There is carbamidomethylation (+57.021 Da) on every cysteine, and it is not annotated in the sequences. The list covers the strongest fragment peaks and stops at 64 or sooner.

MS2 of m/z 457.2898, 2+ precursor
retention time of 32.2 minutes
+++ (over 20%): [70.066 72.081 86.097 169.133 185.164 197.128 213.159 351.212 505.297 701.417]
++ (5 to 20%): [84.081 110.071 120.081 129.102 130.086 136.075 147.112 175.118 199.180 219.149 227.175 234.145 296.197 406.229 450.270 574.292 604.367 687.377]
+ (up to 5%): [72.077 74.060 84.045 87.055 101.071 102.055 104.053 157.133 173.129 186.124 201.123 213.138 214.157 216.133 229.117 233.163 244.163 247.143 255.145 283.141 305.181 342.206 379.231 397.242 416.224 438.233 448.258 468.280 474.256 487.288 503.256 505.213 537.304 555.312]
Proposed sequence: IVPVVTASK
How sure: near certain
Competing matches: none found
Modifications: none
Mass error: +0.7 ppm
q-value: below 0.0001
Neutral mass: 912.565 Da
Annotated peaks: 70.07 -> imm. P | 72.08 -> imm. V | 74.06 -> imm. T | 84.08 -> imm. K-NH3 | 86.10 -> imm. L/I | 129.10 -> y1-H2O+ | 130.09 -> y1-NH3+ | 147.11 -> y1+ | 169.13 -> internal-VP-CO | 173.13 -> internal-VT-CO | 185.16 -> a2+ | 197.13 -> internal-VP | 201.12 -> internal-VT | 213.16 -> b2+ | 216.13 -> y2-H2O+ | 234.15 -> y2+ | 296.20 -> internal-VPV | 305.18 -> y3+ | 342.21 -> y7-H2O++ | 351.21 -> y7++ | 397.24 -> internal-PVVT | 406.23 -> y4+ | 468.28 -> internal-PVVTA | 487.29 -> y5-H2O+ | 505.30 -> y5+ | 555.31 -> internal-PVVTAS | 604.37 -> y6+ | 701.42 -> y7+

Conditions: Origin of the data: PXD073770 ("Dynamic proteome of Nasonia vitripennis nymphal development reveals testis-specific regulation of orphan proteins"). The sample comes from Nasonia vitripennis. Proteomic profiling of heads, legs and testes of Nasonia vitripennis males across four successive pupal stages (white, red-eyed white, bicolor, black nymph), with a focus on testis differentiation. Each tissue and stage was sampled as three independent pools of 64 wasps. Cleaved with trypsin. These spectra were measured on Q Exactive HF.